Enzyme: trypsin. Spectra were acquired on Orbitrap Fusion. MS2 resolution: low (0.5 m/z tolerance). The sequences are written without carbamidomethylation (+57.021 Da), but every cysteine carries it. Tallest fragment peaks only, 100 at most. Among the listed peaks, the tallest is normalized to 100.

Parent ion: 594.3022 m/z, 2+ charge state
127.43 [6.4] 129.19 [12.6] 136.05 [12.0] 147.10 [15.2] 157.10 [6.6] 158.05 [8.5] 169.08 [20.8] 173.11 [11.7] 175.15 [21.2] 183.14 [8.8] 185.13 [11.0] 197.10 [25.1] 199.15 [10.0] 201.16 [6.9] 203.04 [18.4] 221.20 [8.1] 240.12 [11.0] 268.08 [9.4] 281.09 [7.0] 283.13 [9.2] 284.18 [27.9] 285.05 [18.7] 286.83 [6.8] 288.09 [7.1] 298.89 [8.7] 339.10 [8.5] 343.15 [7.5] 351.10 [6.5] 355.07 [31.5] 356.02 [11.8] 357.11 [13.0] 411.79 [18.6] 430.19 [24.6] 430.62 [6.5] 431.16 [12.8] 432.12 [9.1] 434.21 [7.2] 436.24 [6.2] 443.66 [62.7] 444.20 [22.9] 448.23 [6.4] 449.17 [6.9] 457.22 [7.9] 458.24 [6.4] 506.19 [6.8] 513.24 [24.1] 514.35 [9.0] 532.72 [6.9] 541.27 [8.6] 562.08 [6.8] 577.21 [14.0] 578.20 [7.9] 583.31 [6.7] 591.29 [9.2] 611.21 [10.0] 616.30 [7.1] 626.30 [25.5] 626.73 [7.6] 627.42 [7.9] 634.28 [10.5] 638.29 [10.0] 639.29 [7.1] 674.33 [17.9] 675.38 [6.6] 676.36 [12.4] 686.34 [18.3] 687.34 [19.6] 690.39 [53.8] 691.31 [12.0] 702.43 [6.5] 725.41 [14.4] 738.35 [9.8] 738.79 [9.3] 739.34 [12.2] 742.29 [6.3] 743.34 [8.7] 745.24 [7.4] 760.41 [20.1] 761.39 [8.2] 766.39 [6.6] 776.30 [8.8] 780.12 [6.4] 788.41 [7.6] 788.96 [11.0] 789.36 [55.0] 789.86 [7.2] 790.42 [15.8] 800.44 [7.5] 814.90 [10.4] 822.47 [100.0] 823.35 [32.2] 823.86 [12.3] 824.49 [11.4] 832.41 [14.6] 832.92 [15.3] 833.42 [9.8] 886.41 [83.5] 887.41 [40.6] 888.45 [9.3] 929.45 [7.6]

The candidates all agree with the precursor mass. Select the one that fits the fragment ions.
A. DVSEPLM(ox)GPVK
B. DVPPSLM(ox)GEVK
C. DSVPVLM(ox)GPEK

(C)

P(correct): 99%
Fragment annotation: 147.10 y1, 203.04 b2, 284.18 b3-H2O, 430.19 y4, 443.66 y8 2+, 577.21 y5, 583.31 a6, 611.21 b6, 690.39 y6, 691.31 y6 isotope, 789.36 y7, 886.41 y8, 887.41 y8 isotope